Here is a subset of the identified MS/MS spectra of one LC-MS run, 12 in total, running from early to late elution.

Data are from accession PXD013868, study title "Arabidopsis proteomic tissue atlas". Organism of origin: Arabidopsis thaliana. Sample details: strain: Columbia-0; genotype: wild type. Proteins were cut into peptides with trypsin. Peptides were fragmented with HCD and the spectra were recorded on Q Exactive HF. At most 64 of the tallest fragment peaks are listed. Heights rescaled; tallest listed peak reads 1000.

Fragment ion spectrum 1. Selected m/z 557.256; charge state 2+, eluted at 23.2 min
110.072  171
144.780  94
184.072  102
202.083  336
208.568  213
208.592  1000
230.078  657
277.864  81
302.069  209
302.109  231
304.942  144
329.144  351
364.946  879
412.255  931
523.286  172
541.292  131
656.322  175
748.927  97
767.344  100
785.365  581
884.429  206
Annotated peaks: a2 = 202.083 | b2 = 230.078 | b3 = 329.144 | y4 = 412.255 | y5-H2O = 523.286 | y5 = 541.292 | y6 = 656.322 | y7 = 785.365 | y8 = 884.429
Assignment: NDVEDEPPAK
Estimated probability: 99%
Calculated mass: 1112.4986 Da | Intensity explained: 52% | Residues whose order the peaks leave open: N1-D2, P7-K10

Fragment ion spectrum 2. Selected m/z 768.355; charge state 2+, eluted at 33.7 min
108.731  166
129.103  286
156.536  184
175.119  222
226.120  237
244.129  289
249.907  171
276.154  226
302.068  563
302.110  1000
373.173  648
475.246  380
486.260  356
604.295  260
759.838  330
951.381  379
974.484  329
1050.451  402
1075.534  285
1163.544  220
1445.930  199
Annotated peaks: y1 = 175.119 | b2-H2O = 226.120 | b2 = 244.129 | b3 = 373.173 | b4 = 486.260 | p-NH3(2+) = 759.838 | y8 = 951.381 | y9 = 1050.451 | y10 = 1163.544
Assignment: DKEIVDGDM(ox)VENR
Estimated probability: 90%
Calculated mass: 1534.6933 Da | Intensity explained: 43% | Protein: Mitogen-activated protein kinase kinase kinase 9 (MEKK2, O81472) | Residues: 269-281 | Residues whose order the peaks leave open: D1-K2, D6-N12

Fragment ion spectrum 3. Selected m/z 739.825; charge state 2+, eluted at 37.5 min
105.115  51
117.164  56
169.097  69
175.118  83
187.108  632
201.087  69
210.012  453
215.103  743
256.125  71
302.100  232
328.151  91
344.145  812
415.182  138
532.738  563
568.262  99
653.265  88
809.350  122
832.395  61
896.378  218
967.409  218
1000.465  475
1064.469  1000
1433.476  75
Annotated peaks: int. AP = 169.097 | y1 = 175.118 | a2 = 187.108 | int. EA = 201.087 | b2 = 215.103 | b3 = 344.145 | b4 = 415.182 | y10(2+) = 532.738 | y11(2+) = 568.262 | y5 = 653.265 | y7 = 809.350 | y8 = 896.378 | y9 = 967.409 | y10-CH4SO = 1000.465 | y10 = 1064.469
Assignment: DVEAPASGVDDM(ox)TR
Estimated probability: 99%
Calculated mass: 1477.6355 Da | Intensity explained: 83% | Residues whose order the peaks leave open: D1-V2, G8-V9, D10-T13

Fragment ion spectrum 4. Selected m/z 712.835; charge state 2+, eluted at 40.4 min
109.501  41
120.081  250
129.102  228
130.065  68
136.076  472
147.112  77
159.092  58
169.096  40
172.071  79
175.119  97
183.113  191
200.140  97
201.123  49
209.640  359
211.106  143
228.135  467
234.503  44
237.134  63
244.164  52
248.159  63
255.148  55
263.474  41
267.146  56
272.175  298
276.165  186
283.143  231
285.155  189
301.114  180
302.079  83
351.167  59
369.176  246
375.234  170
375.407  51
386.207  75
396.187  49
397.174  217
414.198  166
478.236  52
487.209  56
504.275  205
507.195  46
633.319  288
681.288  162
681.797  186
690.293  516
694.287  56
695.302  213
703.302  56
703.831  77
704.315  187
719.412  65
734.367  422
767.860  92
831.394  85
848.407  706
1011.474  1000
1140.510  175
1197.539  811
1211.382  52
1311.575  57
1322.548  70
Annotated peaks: imm Y = 136.076 | int. NG = 172.071 | y1 = 175.119 | int. VT-H2O = 183.113 | a2 = 200.140 | int. VT = 201.123 | b2-NH3 = 211.106 | b2 = 228.135 | b3-H2O = 267.146 | y2 = 276.165 | b3 = 285.155 | int. NGE = 301.114 | y3 = 375.234 | b4-H2O = 396.187 | b4-NH3 = 397.174 | b4 = 414.198 | y4 = 504.275 | y5 = 633.319 | p-H2O(2+) = 703.831 | p-NH3(2+) = 704.315 | y6 = 734.367 | y7-NH3 = 831.394 | y7 = 848.407 | y8 = 1011.474 | y9 = 1140.510 | y10 = 1197.539 | y11 = 1311.575
Assignment: LNGEYNTEEVTR
Estimated probability: 99%
Calculated mass: 1423.6579 Da | Intensity explained: 62% | Residues whose order the peaks leave open: none

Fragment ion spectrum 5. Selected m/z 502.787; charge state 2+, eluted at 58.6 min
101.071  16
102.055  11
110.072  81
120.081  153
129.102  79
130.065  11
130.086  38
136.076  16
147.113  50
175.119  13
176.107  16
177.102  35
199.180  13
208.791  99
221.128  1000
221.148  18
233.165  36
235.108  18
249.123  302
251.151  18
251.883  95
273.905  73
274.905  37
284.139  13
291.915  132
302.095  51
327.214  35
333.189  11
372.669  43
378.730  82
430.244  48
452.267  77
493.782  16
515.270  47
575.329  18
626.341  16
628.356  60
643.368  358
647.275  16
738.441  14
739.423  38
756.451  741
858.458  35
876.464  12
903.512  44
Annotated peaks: imm F = 120.081 | y1-H2O = 129.102 | y1-NH3 = 130.086 | y1 = 147.113 | a2 = 221.128 | b2 = 249.123 | int. PW = 284.139 | int. LGR = 327.214 | y2 = 333.189 | y6(2+) = 378.730 | y3 = 430.244 | y7(2+) = 452.267 | p-H2O(2+) = 493.782 | b5 = 575.329 | y5-NH3 = 626.341 | y5 = 643.368 | y6-NH3 = 739.423 | y6 = 756.451 | b7 = 858.458 | y7 = 903.512
Assignment: TFLGRPWK
Estimated probability: 99%
Calculated mass: 1003.5603 Da | Intensity explained: 76% | Residues whose order the peaks leave open: G4-R5

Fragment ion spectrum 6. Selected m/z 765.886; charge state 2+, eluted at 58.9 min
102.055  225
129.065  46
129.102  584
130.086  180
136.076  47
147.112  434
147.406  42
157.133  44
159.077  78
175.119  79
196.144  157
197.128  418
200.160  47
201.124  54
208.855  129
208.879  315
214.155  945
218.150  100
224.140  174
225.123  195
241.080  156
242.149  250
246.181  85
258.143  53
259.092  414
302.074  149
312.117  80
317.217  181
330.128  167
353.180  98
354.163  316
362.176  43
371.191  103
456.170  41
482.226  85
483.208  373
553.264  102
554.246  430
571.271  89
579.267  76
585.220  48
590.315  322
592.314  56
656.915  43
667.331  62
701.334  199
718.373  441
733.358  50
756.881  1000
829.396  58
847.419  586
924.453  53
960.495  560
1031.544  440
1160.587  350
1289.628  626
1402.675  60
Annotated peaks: imm E = 102.055 | y1-H2O = 129.102 | y1-NH3 = 130.086 | y1 = 147.112 | a2 = 214.155 | b2-H2O = 224.140 | b2-NH3 = 225.123 | int. EE-H2O = 241.080 | b2 = 242.149 | y2 = 246.181 | int. EE = 259.092 | int. EEA-H2O = 312.117 | y3 = 317.217 | int. EEA = 330.128 | b3-H2O = 353.180 | b3-NH3 = 354.163 | b3 = 371.191 | b4-H2O = 482.226 | b4-NH3 = 483.208 | b5-H2O = 553.264 | b5-NH3 = 554.246 | b5 = 571.271 | y6 = 590.315 | b6-NH3 = 667.331 | y7-NH3 = 701.334 | y7 = 718.373 | p-H2O(2+) = 756.881 | y8-H2O = 829.396 | y8 = 847.419 | y9 = 960.495 | y10 = 1031.544 | y11 = 1160.587 | y12 = 1289.628
Assignment: QIEEALEQGSEAVK
Estimated probability: 99%
Calculated mass: 1529.7573 Da | Intensity explained: 82% | Residues whose order the peaks leave open: Q1-I2, G9-E11

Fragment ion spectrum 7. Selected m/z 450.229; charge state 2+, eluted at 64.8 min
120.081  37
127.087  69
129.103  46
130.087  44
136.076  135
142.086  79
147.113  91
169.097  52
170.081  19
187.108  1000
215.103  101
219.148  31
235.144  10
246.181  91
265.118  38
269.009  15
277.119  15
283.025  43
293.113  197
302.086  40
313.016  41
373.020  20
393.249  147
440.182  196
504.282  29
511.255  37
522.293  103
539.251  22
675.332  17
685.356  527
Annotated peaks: imm F = 120.081 | y1-H2O = 129.103 | y1-NH3 = 130.087 | imm Y = 136.076 | y1 = 147.113 | a2 = 187.108 | b2 = 215.103 | y2 = 246.181 | int. YE-CO = 265.118 | int. EF = 277.119 | int. YE = 293.113 | y3 = 393.249 | int. YEF = 440.182 | y4-H2O = 504.282 | y4 = 522.293 | int. VYEF = 539.251 | y5 = 685.356
Assignment: DVYEFVK
Estimated probability: 99%
Calculated mass: 898.4436 Da | Intensity explained: 86% | Residues whose order the peaks leave open: D1-V2

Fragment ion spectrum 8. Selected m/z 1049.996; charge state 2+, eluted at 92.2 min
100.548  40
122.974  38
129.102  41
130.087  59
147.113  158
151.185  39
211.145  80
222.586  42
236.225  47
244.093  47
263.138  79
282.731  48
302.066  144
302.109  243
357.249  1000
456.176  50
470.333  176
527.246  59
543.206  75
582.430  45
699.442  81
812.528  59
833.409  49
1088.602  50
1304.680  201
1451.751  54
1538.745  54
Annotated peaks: y1-H2O = 129.102 | y1-NH3 = 130.087 | y1 = 147.113 | int. IP = 211.145 | int. EN = 244.093 | y3 = 357.249 | b4-H2O = 456.176 | y4 = 470.333 | b5-H2O = 543.206 | y6 = 699.442 | y7 = 812.528 | y9 = 1088.602 | y11 = 1304.680 | y12 = 1451.751
Assignment: ETENSSFSEEM(ox)ITQIPIK
Estimated probability: 90%
Calculated mass: 2097.9776 Da | Intensity explained: 70% | Residues whose order the peaks leave open: E1-S6, S8-E9, E10-M11, T13-Q14, P16-I17

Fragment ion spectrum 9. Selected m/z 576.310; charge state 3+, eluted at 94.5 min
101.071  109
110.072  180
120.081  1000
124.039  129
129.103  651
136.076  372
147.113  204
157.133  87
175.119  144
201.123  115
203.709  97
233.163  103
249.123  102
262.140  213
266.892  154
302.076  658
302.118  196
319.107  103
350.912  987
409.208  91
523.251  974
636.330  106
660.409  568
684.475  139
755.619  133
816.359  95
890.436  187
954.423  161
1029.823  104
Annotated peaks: imm F = 120.081 | y1-H2O = 129.103 | y1 = 147.113 | int. TF = 249.123 | y2 = 262.140 | int. GM(ox)N = 319.107 | y3 = 409.208 | y5 = 523.251 | y6 = 636.330 | b6 = 660.409 | y9-CH4SO = 890.436
Assignment: KVLATFIGM(ox)NLGGFDK
Estimated probability: 90%
Calculated mass: 1725.9124 Da | Intensity explained: 51% | Residues whose order the peaks leave open: K1-F6, I7-N10

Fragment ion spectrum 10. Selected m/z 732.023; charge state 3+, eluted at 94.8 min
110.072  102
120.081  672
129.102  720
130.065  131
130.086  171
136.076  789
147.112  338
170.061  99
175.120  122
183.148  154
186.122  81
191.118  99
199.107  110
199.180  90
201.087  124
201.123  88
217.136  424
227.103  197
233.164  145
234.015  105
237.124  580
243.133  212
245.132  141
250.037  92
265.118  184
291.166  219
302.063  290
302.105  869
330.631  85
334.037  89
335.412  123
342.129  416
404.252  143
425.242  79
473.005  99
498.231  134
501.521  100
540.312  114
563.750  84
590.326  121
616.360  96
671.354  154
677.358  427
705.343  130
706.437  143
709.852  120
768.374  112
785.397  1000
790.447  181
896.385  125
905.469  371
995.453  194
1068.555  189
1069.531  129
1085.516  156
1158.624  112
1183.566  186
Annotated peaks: y1-H2O = 129.102 | y1-NH3 = 130.086 | imm Y = 136.076 | y1 = 147.112 | y2-H2O = 186.122 | y3 = 291.166 | int. PED = 342.129 | y4 = 404.252 | b5 = 540.312 | y5 = 590.326 | b6 = 671.354 | y6 = 677.358 | y12(2+) = 705.343 | b7-NH3 = 768.374 | b7 = 785.397 | y7 = 790.447 | y8 = 905.469 | y9 = 1068.555 | y10 = 1183.566
Assignment: KPNSLMNPEDYDISWLSGK
Estimated probability: 99%
Calculated mass: 2193.0412 Da | Intensity explained: 46% | Residues whose order the peaks leave open: K1-L5, P8-E9, S17-G18

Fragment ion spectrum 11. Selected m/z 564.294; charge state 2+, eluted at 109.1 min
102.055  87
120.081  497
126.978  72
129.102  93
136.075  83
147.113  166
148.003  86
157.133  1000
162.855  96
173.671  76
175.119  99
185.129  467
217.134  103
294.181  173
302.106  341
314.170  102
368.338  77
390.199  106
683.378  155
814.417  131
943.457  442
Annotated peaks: imm E = 102.055 | imm F = 120.081 | y1-H2O = 129.102 | y1 = 147.113 | a2 = 157.133 | b2 = 185.129 | y2 = 294.181 | b3 = 314.170 | int. FEL = 390.199 | y5 = 683.378 | y6 = 814.417 | y7 = 943.457
Assignment: ALEMFELFK
Estimated probability: 99%
Calculated mass: 1126.5733 Da | Intensity explained: 77% | Residues whose order the peaks leave open: A1-L2, F5-L7

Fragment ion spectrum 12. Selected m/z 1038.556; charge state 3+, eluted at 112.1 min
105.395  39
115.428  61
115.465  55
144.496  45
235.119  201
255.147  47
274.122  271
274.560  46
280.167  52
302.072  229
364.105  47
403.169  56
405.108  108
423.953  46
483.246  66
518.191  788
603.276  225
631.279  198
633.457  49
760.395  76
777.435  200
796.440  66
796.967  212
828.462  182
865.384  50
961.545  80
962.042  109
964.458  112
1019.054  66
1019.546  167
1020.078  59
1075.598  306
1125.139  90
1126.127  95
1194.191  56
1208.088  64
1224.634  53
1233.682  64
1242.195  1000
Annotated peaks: int. PH = 235.119 | y2-NH3 = 255.147 | b2 = 274.122 | b3 = 403.169 | int. C(cam)ED = 405.108 | b4 = 518.191 | b5 = 631.279 | y14(2+) = 796.967 | b7 = 865.384 | y17(2+) = 961.545 | y17(2+) isotope = 962.042 | b8 = 964.458 | y18(2+) = 1019.054 | y19(2+) = 1075.598 | y20(2+) = 1125.139 | y22-NH3(2+) = 1233.682 | y22(2+) = 1242.195
Assignment: IC(cam)EDIPHVLDTEVPGLAERPINIFLPR
Estimated probability: 90%
Calculated mass: 3112.6379 Da | Intensity explained: 66% | Residues whose order the peaks leave open: I1-C2, P6-H7, T11-V13, P14-R27